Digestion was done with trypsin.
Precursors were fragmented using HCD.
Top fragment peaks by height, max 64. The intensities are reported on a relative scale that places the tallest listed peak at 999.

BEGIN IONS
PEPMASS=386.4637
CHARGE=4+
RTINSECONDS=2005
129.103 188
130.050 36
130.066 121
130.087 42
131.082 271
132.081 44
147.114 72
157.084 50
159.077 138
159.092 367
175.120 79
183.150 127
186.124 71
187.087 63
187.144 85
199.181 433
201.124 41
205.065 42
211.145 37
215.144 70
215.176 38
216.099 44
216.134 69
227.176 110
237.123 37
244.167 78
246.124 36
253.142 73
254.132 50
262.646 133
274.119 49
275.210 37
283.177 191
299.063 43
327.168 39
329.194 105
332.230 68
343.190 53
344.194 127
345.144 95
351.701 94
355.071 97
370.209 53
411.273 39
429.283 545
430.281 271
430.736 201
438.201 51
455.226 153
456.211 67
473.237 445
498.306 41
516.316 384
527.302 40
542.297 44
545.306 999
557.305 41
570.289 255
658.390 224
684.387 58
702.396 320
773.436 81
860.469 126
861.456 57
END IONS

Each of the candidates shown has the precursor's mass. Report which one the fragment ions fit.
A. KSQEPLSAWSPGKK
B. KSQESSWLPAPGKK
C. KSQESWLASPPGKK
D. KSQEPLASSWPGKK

A, i.e. KSQEPLSAWSPGKK. Count of matched b and y ions: 16 for A, 9 for B, 9 for C and 14 for D.

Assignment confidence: 99%
Peak assignments:
y1-18: 129.10
y1-17: 130.09
int. SA-28: 131.08
y1: 147.11
int. SA: 159.08
imm. W: 159.09
int. PL-28: 183.15
int. GK: 186.12
int. LS: 201.12
int. PL: 211.15
y4^2+: 215.14
int. SQ: 216.10
b2: 216.13
b4^2+: 237.12
int. WS-28: 246.12
int. WS: 274.12
y2: 275.21
int. PGK: 283.18
b3-17: 327.17
y3: 332.23
y6-17^2+: 343.19
b3: 344.19
int. SQE: 345.14
y6^2+: 351.70
int. SPGK: 370.21
y4-18: 411.27
y4: 429.28
y8^2+: 430.74
b4-18: 455.23
b4-17: 456.21
b4: 473.24
y5-18: 498.31
y5: 516.32
a5: 542.30
b5: 570.29
y6-18: 684.39
y6: 702.40
y7: 773.44
y8: 860.47